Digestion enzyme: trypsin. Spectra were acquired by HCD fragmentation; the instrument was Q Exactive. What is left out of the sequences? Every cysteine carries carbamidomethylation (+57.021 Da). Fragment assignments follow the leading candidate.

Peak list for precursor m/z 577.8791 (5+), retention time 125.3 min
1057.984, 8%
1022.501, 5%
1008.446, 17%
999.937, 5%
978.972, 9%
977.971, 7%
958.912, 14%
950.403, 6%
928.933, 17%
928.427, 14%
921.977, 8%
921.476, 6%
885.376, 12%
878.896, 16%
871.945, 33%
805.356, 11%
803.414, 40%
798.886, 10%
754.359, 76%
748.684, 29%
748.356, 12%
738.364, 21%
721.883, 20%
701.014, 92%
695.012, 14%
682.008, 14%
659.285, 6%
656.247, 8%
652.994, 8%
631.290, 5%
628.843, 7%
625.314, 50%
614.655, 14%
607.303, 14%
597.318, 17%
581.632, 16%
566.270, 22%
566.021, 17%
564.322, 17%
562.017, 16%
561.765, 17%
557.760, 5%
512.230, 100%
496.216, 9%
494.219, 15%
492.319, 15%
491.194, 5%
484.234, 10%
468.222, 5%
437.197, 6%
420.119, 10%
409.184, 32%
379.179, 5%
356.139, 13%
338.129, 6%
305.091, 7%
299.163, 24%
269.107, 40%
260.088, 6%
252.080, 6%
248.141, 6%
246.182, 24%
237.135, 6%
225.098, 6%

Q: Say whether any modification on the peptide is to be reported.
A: Negative.

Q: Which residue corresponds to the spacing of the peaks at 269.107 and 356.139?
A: The gap equals 87.032 and corresponds to serine (S), which has a residue mass of 87.032.

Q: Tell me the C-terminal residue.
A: The residue is lysine (K).

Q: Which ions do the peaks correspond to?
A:
internal-HS: 225.10
internal-VH: 237.14
y2: 246.18
internal-GSD: 260.09
b2: 269.11
internal-CGS: 305.09
b3-H2O: 338.13
b3: 356.14
internal-CGSD: 420.12
b4-H2O: 437.20
a5: 484.23
y4: 492.32
b5-H2O: 494.22
b5: 512.23
y10++: 564.32
y14+++: 581.63
a6: 597.32
b6-H2O: 607.30
y15+++: 614.66
b6: 625.31
y11++: 628.84
y16+++: 652.99
y17+++: 682.01
y18+++: 701.01
y12++: 721.88
y19+++: 754.36
y13++: 803.41
y14++: 871.95
y15++: 921.48
y15++ M+1: 921.98
y17++: 1022.50

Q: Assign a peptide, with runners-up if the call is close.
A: MHSVGICGSDVHYWEHGRIGDFVVK
ID confidence: secure

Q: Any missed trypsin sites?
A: 1 missed: after R18.

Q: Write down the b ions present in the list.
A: b2, b3, b5 and b6.